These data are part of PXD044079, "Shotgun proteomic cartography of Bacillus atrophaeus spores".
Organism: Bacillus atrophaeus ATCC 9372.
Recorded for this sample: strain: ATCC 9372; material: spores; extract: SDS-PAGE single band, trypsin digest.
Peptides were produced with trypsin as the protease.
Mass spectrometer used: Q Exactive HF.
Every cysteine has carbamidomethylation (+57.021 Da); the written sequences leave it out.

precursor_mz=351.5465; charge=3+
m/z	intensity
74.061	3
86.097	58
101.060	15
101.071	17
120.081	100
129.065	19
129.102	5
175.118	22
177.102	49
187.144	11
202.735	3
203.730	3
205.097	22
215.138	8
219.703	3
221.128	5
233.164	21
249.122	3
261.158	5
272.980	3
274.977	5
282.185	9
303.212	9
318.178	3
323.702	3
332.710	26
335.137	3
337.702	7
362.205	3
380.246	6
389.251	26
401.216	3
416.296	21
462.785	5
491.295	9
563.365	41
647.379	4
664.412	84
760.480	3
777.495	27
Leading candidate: AGFLTFLKR, confident, 99%
Modified residues: none
Calculated monoisotopic mass: 1051.6179 Da
Precursor error: -0.2 ppm
Bond coverage: 8 of 8
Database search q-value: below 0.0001
Explained peaks: 74.06 imm(T) | 86.10 imm(L/I) | 101.07 a2 | 120.08 imm(F) | 129.07 b2 | 175.12 y1 | 177.10 int. GF-CO | 187.14 int. LT-CO | 205.10 int. GF | 215.14 int. LT | 221.13 int. TF-CO | 233.16 int. FL-CO | 249.12 int. TF | 261.16 int. FL | 282.19 y4^2 | 303.21 y2 | 318.18 int. GFL | 323.70 y5-H2O^2 | 332.71 y5^2 | 362.21 int. FLT | 380.25 y6-H2O^2 | 389.25 y6^2 | 416.30 y3 | 462.79 y7^2 | 491.30 y8^2 | 563.37 y4 | 647.38 y5-NH3 | 664.41 y5 | 777.50 y6